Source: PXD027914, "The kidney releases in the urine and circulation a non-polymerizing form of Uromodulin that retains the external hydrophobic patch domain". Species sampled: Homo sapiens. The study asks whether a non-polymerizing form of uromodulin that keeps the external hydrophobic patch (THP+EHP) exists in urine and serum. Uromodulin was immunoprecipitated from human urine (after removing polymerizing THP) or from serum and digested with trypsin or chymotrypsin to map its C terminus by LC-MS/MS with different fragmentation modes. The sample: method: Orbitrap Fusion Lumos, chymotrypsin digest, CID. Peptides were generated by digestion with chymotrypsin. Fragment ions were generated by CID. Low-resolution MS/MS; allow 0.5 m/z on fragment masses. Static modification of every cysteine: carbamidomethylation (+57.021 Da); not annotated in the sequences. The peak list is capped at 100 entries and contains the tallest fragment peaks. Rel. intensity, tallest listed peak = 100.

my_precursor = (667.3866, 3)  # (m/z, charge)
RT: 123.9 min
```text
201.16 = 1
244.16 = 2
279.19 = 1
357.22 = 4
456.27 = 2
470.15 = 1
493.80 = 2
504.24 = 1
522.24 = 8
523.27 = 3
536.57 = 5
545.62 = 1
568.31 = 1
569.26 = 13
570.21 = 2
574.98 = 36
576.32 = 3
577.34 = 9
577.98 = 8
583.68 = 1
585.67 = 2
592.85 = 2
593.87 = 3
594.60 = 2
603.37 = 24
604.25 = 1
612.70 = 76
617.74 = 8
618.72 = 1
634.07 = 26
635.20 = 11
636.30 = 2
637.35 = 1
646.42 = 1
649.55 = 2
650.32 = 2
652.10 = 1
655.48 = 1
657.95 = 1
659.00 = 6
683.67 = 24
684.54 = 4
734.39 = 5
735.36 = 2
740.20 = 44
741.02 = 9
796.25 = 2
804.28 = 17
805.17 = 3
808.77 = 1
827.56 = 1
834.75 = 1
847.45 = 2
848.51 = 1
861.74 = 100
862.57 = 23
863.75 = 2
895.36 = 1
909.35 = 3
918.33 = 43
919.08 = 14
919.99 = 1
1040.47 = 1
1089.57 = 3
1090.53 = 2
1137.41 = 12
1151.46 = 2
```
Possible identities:
- VTKSPVDAGKAVIVIQDIF	99%
Mass error: +1.3 ppm
Protein: Carboxymethylenebutenolidase homolog (CMBL, Q96DG6)
Location: 34-52
Residues the ladder does not order: V1-V12
Annotated peaks: y4 at 522.24, y6 at 734.39, y7 at 847.45, b12^2+ at 577.34, b13^2+ at 634.07, b14^2+ at 683.67, b15^2+ at 740.20, b15^3+ at 493.80, b16^2+ at 804.28, b17^2+ at 861.74, b17^3+ at 574.98, b18^2+ at 918.33, b18^3+ at 612.70, y4 13C at 523.27, y6 13C at 735.36, y7 13C at 848.51